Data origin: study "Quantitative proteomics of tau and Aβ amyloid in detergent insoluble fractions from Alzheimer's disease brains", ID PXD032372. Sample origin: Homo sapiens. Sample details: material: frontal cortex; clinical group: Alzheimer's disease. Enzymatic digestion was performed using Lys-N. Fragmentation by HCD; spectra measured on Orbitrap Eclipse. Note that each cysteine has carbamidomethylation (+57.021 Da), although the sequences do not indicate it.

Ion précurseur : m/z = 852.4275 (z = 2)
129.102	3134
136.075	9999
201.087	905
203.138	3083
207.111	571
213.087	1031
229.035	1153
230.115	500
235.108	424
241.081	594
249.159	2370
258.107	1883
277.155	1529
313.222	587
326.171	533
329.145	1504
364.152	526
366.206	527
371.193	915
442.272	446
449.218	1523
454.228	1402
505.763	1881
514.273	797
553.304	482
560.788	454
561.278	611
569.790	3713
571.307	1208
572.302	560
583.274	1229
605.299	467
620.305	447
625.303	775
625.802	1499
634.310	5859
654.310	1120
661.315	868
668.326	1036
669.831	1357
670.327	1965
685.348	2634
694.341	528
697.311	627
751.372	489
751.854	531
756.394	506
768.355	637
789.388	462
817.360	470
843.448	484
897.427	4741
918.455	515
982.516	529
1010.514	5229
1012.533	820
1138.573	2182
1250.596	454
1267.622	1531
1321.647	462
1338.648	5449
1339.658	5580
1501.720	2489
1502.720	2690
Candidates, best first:
#1 KLAEENPDLQEAYIA (prob. 99%)
Theoretical neutral mass: 1702.8414 Da; Precursor error: -0.5 ppm; Intensity explained: 88%; Backbone bonds with an ion: 10 of 14; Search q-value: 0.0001; From protein: Ganglioside-induced differentiation-associated protein 1 (GDAP1, Q8TB36); Residues whose order the peaks leave open: K1-A3, P7-D8, I14-A15
Assigned peaks:
136.075,imm(Y)
634.310,b11 2+
1339.658,b12 M+1
1338.648,b12
1010.514,b9
897.427,b8
569.790,b10 2+
203.138,y2
1502.720,b13 M+1
685.348,b6
1501.720,b13
249.159,int. YI-CO
1138.573,b10
670.327,b12 2+ M+1
258.107,int. QE
505.763,b9 2+
1267.622,b11
277.155,int. YI
449.218,b8 2+
329.145,int. QEA
625.802,b11-NH3 2+
454.228,int. PDLQ
669.831,b12 2+
583.274,int. PDLQE
571.307,b5
654.310,int. PDLQEA
668.326,b6-NH3
213.087,int. PD
371.193,int. LQE
201.087,int. AE
661.315,b12-NH3 2+
625.303,b11-H2O 2+
561.278,b10-NH3 2+
313.222,b3
207.111,int. AY-CO
326.171,int. PDL
982.516,a9
694.341,y6
366.206,y3
364.152,int. EAY
230.115,int. QE-CO
751.372,b13 2+
553.304,b5-H2O
1321.647,b12-NH3
1250.596,b11-NH3
560.788,b10-H2O 2+
442.272,b4
235.108,int. AY